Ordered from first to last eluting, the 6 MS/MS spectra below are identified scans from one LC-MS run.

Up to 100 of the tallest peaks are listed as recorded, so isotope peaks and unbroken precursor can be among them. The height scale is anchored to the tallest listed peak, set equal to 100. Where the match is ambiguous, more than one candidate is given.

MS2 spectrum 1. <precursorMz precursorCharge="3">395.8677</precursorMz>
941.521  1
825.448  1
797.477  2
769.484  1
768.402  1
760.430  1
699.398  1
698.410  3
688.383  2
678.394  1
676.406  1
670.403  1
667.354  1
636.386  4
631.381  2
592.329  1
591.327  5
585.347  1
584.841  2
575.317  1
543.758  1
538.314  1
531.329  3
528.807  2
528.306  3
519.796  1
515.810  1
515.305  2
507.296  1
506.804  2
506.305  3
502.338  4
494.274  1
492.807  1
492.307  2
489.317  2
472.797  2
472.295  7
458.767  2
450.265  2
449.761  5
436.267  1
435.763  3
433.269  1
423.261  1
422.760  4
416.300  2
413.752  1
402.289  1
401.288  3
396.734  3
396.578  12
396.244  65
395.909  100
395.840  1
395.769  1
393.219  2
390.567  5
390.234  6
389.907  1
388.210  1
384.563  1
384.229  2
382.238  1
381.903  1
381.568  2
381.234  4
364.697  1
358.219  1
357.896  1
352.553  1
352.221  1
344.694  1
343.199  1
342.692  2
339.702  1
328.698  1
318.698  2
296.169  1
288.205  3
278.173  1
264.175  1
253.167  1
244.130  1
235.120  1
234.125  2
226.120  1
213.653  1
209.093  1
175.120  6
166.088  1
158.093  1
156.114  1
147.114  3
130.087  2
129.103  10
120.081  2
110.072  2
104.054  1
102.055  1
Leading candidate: VM(ox)NPHPFTAR
P(correct): 90%
Calculated mass: 1184.5761 Da; Precursor error: +4.4 ppm; Backbone bonds with an ion: 6 of 9; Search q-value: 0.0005
Peak labels: Imm-M (104.05) | Imm-H (110.07) | Imm-F (120.08) | y1-NH3 (158.09) | y1 (175.12) | y5^2 (296.17) | y6^2 (364.70) | y4 (494.27) | y9^2 (543.76) | y5 (591.33) | y5 iso1 (592.33) | y7 (825.45)

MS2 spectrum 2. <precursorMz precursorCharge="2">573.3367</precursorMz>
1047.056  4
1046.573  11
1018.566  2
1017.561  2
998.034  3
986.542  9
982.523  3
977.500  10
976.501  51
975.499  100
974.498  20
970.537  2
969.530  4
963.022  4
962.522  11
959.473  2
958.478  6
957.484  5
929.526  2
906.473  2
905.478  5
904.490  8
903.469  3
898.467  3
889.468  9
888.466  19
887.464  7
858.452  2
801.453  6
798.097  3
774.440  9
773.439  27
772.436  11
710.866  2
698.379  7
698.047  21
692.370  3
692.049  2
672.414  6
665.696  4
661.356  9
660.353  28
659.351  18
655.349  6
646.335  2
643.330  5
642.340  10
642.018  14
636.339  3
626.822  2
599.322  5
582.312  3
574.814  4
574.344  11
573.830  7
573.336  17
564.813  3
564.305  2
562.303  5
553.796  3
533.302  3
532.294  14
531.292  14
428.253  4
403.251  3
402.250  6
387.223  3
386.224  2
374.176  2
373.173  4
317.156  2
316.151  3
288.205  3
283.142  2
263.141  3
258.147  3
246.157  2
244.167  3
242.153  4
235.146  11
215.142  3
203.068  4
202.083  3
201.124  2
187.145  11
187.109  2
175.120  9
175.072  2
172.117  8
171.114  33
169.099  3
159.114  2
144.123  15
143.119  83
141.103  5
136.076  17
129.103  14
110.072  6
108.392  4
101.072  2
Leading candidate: KIAEYLPSPK
P(correct): 90%
Calculated mass: 1144.6492 Da; Precursor error: +8.4 ppm; Backbone bonds with an ion: 4 of 9; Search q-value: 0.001
Peak labels: y1-H2O (129.10) | Imm-Y (136.08) | y2 (244.17) | y4 (428.25) | precursor-NH3^2 (564.81) | precursor^2 (573.34) | y8-NH3 (887.46) | y8 (904.49) | b9-NH3 (982.52) | y9 (1017.56) | y9 iso1 (1018.57)
Probably co-isolated: AVSDLQENLR (2+), giving b2 (171.11) | y1 (175.12) | b3 (258.15) | y2 (288.21) | b4 (373.17) | y4 (531.29) | y5 (659.35) | y6 (772.44)

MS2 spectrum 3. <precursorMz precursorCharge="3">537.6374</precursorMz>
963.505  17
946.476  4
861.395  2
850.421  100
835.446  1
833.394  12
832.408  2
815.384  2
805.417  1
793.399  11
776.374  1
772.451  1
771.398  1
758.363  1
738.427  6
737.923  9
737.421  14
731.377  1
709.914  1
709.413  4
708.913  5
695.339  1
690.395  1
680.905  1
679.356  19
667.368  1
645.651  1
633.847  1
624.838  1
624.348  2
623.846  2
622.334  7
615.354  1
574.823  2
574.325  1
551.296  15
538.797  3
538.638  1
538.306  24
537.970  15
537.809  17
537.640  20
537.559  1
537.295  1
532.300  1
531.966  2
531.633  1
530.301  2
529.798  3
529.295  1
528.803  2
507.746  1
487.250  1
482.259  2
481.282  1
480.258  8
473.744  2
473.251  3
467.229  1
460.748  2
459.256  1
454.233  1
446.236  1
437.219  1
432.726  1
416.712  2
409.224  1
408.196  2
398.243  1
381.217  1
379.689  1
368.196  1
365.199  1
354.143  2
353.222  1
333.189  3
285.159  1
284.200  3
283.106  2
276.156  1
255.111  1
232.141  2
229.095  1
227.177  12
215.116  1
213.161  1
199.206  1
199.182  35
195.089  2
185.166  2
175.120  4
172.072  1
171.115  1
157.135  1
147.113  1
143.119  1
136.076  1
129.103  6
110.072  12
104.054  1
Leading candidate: HGGIVGVRGYGGGVIGR
P(correct): 90%
Calculated mass: 1609.8801 Da; Precursor error: +6.4 ppm; Backbone bonds with an ion: 9 of 16; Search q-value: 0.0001
Peak labels: Imm-H (110.07) | Imm-Y (136.08) | y1 (175.12) | b2 (195.09) | y2-NH3 (215.12) | y2 (232.14) | b4 (365.20) | precursor-H2O^3 (531.63) | precursor-NH3^3 (531.97) | precursor-NH3^3 iso1 (532.30) | precursor^3 (537.64) | precursor^3 iso1 (537.97) | precursor^3 iso2 (538.31) | precursor^3 iso3 (538.64) | y12^2 (574.33) | y12^2 iso1 (574.82) | y7 (615.35) | b14-H2O^2 (624.84) | b14^2 (633.85) | b15^2 (690.40) | y15^2 (708.91) | y15^2 iso1 (709.41) | y15^2 iso2 (709.91) | y16^2 (737.42) | y16^2 iso1 (737.92) | y16^2 iso2 (738.43) | y9 (835.45)

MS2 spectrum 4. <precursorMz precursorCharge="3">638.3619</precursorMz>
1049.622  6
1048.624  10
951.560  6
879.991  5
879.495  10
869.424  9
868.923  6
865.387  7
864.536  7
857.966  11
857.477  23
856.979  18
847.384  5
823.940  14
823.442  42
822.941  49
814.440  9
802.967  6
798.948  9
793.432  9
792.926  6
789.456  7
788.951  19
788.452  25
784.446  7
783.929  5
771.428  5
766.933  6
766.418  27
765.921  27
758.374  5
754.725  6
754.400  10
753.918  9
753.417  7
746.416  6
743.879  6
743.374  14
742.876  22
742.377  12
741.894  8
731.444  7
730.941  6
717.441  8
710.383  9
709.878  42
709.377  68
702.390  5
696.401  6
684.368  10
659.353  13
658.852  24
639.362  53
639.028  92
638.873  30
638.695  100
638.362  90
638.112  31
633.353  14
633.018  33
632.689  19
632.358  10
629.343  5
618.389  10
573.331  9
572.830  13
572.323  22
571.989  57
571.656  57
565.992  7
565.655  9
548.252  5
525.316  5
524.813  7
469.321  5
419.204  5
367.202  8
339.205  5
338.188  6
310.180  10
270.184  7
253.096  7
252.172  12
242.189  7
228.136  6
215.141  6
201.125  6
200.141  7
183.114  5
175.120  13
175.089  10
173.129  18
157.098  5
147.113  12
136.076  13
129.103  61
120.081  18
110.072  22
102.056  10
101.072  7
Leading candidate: SLHDLVREGIQNKLYK
P(correct): 90%
Calculated mass: 1912.0530 Da; Precursor error: +5.7 ppm; Backbone bonds with an ion: 5 of 15; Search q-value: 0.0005
Peak labels: Imm-Q (101.07) | Imm-E (102.06) | Imm-H (110.07) | y1-H2O (129.10) | Imm-Y (136.08) | y1 (147.11) | a2 (173.13) | b2-H2O (183.11) | b2 (201.13) | y2 (310.18) | b3 (338.19) | y14^3 (571.66) | y14^3 iso1 (571.99) | y14^3 iso2 (572.32) | precursor-H2O^3 (632.36) | precursor-NH3^3 (632.69) | precursor-NH3^3 iso1 (633.02) | precursor-NH3^3 iso2 (633.35) | precursor^3 (638.36) | precursor^3 iso1 (638.70) | precursor^3 iso2 (639.03) | precursor^3 iso3 (639.36) | y12^2 (730.94) | y12^2 iso1 (731.44) | y13^2 (788.45) | y13^2 iso1 (788.95) | y13^2 iso2 (789.46) | b14-H2O^2 (793.43) | y14^2 (856.98) | y14^2 iso1 (857.48)

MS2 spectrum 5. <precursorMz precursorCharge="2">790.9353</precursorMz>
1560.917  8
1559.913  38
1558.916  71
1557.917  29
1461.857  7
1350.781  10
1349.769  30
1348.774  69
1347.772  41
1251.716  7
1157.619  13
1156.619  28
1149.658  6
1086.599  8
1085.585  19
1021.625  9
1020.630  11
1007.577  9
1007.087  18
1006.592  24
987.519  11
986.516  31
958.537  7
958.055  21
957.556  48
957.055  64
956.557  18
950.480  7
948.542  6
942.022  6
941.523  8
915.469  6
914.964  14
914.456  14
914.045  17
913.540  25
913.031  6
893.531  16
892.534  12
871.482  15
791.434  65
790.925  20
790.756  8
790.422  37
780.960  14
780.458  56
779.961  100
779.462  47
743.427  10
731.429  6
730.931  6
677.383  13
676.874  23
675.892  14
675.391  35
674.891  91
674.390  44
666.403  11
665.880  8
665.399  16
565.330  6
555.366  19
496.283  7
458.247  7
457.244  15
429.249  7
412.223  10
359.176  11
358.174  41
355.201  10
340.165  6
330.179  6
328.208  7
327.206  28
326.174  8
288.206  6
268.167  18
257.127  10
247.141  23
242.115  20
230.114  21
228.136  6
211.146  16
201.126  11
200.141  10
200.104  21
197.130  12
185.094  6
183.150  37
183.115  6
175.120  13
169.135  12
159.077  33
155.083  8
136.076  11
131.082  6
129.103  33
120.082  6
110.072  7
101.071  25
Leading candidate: DLPVAVDQGMPGLLR
P(correct): 90%
Calculated mass: 1579.8392 Da; Precursor error: +10.6 ppm; Backbone bonds with an ion: 10 of 14; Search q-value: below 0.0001
Peak labels: Imm-Q (101.07) | y1 (175.12) | a2 (201.13) | y2 (288.21) | b3 (326.17) | b5 (496.28) | y5 (555.37) | y13^2 (676.87) | y7 (743.43) | y8 (871.48) | y9 (986.52) | y9 iso1 (987.52) | y10 (1085.59) | y11 (1156.62) | y11 iso1 (1157.62)

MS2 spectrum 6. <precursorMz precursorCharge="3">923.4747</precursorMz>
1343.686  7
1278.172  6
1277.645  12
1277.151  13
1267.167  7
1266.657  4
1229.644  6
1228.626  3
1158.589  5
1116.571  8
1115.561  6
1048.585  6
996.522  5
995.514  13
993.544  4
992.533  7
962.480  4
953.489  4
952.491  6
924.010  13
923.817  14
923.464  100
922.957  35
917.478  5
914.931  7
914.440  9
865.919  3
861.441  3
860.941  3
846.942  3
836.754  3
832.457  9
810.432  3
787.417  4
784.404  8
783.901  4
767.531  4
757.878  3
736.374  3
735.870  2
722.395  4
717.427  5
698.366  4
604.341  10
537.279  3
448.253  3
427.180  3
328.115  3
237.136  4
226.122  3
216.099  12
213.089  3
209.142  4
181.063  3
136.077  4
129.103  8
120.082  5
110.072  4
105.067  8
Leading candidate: SQPDDVTLKEQLANAYYDLGVTATR
P(correct): 90%
Calculated mass: 2767.3665 Da; Precursor error: +12.9 ppm; Backbone bonds with an ion: 8 of 24; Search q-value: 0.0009
Peak labels: Imm-Y (136.08) | b2 (216.10) | int PDD (328.12) | y4 (448.25) | y6 (604.34) | y7 (717.43) | y8 (832.46) | precursor^3 (923.46) | y9 (995.51) | y9 iso1 (996.52) | y10 (1158.59) | y22^2 (1228.63) | y23^2 (1277.15) | y23^2 iso1 (1277.65)

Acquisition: The sample was obtained from Acididesulfobacillus acetoxydans. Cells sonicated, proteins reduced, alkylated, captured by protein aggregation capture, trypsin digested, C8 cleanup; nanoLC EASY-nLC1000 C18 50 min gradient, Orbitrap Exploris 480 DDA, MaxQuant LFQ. The digest was prepared with trypsin. Mass spectrometer Orbitrap Exploris 480, fragmentation HCD.